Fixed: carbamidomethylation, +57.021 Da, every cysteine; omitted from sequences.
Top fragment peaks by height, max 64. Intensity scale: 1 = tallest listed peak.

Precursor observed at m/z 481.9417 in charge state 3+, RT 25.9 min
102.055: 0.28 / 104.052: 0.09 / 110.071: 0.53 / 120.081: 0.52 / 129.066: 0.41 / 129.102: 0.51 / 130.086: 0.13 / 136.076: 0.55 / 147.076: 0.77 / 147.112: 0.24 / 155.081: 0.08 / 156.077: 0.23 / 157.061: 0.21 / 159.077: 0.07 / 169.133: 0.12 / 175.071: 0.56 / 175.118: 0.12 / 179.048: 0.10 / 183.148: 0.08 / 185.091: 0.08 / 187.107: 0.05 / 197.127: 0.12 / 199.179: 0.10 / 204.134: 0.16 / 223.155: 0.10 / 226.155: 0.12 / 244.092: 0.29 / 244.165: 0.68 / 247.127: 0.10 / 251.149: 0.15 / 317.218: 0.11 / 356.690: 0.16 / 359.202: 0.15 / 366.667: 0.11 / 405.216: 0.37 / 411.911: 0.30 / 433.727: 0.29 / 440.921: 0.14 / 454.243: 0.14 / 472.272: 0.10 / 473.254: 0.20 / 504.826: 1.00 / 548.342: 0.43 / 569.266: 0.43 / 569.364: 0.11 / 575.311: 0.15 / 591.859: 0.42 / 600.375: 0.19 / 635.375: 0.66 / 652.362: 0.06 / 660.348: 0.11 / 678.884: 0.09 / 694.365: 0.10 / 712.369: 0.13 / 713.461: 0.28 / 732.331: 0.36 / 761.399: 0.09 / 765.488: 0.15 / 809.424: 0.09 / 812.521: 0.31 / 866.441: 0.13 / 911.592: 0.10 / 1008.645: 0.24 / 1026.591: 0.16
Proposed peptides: {"SSSSSPVVLKEVPK": 0.99}
Mods: none
Elemental formula: C63H110N16O22
Mass error: +3.6 ppm
Share of listed intensity explained: 52%
Bonds covered: 12 of 13
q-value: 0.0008
Specificity: one end was not made by the enzyme
Order taken from the database: E11-V12
Assigned peaks: 147.112 is y1, 244.165 is y2, 472.272 is y4, 600.375 is y5, 713.461 is y6, 812.521 is y7, 911.592 is y8, 1008.645 is y9, 504.826 is y9++, 548.342 is y10++, 591.859 is y11++, 635.375 is y12++, 678.884 is y13++, 175.071 is b2, 129.102 is y1-H2O, 130.086 is y1-NH3, 226.155 is y2-H2O, 157.061 is b2-H2O, 244.092 is b3-H2O, 147.076 is a2, 169.133 is internal-PV-CO, 185.091 is internal-SP, 197.127 is internal-PV, 102.055 is immonium E

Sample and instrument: The sample: run type: standard; material: synthetic tryptic peptide pool. Acquired on Orbitrap Fusion ETD with HCD. The peptides are synthetic standards.